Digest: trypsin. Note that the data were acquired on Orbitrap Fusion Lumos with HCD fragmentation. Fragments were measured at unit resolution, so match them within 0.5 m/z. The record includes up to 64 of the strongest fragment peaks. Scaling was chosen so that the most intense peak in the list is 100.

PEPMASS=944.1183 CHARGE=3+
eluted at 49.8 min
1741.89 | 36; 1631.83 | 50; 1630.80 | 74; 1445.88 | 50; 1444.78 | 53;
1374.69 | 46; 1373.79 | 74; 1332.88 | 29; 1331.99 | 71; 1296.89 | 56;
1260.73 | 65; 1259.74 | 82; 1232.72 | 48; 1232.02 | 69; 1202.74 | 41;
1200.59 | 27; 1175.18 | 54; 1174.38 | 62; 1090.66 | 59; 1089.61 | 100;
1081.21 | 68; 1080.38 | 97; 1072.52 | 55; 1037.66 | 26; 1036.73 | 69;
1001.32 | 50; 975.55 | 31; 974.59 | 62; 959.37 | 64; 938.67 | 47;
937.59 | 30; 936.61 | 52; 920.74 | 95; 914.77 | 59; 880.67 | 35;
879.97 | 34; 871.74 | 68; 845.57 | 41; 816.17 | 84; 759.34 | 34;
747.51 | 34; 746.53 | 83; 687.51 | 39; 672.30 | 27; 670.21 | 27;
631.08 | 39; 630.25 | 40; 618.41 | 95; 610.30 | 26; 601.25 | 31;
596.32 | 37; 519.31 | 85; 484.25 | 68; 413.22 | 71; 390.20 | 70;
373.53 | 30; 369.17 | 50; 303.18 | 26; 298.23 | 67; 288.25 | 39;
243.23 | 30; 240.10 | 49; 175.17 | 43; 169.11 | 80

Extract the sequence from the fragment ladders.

The precursor ion at m/z 944.1183 carries charge 3+, so its neutral mass is 2829.333 Da.

y ladder, read from the C-terminal end, beginning with water plus a proton (19.018):
y1 175.17: +156.15 = R
y2 303.18: +128.01 = K/Q
y3 390.20: +87.02 = S
y4 519.31: +129.11 = E
y5 618.41: +99.10 = V
y6 746.53: +128.12 = K/Q
y7 845.57: +99.04 = V
y8 974.59: +129.02 = E
y9 1089.61: +115.02 = D
y10 1202.74: +113.13 = L/I
y11 1259.74: +57.00 = G
y12 1373.79: +114.05 = N
y13 1444.78: +70.99 = A
y ion 1630.80: +186.02 = a gap (could be W, or A + D, or E + G, or S + V, in either order)
Subtract the last y ion from the whole peptide (MH+): 1199.54 = an unread stretch

b series from the N-terminal end, starting value H+ (1.007):
b2 169.11: +168.10 = a gap (could be A + P, in either order)
b3 240.10: +70.99 = A
b4 369.17: +129.07 = E
b5 484.25: +115.08 = D
b7 672.30: +188.05 = a gap (could be G + M, or S + T, in either order)
b8 759.34: +87.04 = S
b10 959.37: +200.03 = a gap (could be A + E, or L/I + S, or T + V, in either order)
b11 1072.52: +113.15 = L/I
b12 1200.59: +128.07 = K/Q
b ion 1741.89: +541.30 = an unread stretch

That gives <168.10>AED<188.05>S<200.03>L(K/Q)<186.02>ANGLDEV(K/Q)VES(K/Q)R; these steps do not settle the rest. Each L may be isoleucine.

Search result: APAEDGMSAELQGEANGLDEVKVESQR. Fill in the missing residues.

Gap 168.10 -> AP (168.090)
Gap 188.05 -> GM (188.062)
Gap 200.03 -> AE (200.080)
Gap 186.02 -> GE (186.064)
Calculated mass 2829.309 Da; observed 2829.333 Da.

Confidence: 90%
Peak labels: 175.17 = y1; 303.18 = y2; 390.20 = y3; 519.31 = y4; 618.41 = y5; 746.53 = y6; 845.57 = y7; 974.59 = y8; 1089.61 = y9; 1202.74 = y10; 1259.74 = y11; 1373.79 = y12; 687.51 = y12++; 1444.78 = y13; 1630.80 = y15; 816.17 = y15++; 879.97 = y16++; 936.61 = y17++; 1001.32 = y18++; 1036.73 = y19++; 1080.38 = y20++; 1174.38 = y22++; 1232.02 = y23++; 1331.99 = y25++; 920.74 = y26+++; 169.11 = b2; 240.10 = b3; 369.17 = b4; 484.25 = b5; 672.30 = b7; 759.34 = b8; 959.37 = b10; 1072.52 = b11; 1200.59 = b12; 1741.89 = b18; 871.74 = b18++; 747.51 = y6 iso1; 975.55 = y8 iso1; 1090.66 = y9 iso1; 1260.73 = y11 iso1; 1374.69 = y12 iso1; 1445.88 = y13 iso1; 1631.83 = y15 iso1